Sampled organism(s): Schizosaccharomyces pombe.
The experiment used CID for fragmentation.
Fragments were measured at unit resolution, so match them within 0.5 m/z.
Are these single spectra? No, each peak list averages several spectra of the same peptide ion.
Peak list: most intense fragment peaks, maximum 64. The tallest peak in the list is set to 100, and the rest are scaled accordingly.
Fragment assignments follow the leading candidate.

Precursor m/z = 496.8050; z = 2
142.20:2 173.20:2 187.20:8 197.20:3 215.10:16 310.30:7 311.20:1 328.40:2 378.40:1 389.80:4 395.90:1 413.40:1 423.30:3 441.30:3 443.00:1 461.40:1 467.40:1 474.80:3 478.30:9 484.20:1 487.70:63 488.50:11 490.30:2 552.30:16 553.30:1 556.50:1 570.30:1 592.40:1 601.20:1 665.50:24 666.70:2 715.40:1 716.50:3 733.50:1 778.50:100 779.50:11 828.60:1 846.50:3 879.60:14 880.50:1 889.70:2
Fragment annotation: 187.20 a2+, 197.20 b2-H2O+, 215.10 b2+, 310.30 b3-H2O+, 389.80 y6++, 441.30 b4+, 487.70 precursor-H2O++, 552.30 y4+, 553.30 y4+ M+1, 665.50 y5+, 716.50 b6-NH3+, 778.50 y6+, 779.50 y6+ M+1, 846.50 b7+, 879.60 y7+, 880.50 y7+ M+1
Peptide: ITLLEYLK
Posterior probability: 0.99
PTMs: none | Elemental formula: C48H81N9O13 | Explained intensity: 83% | Bonds covered: 5 of 7 | Protein match: 1,3-beta-glucan synthase component bgs3 (bgs3, Q9P377) | Protein positions: 846-853 | Taxon: Schizosaccharomyces pombe | Order not shown by the fragments: E5-L7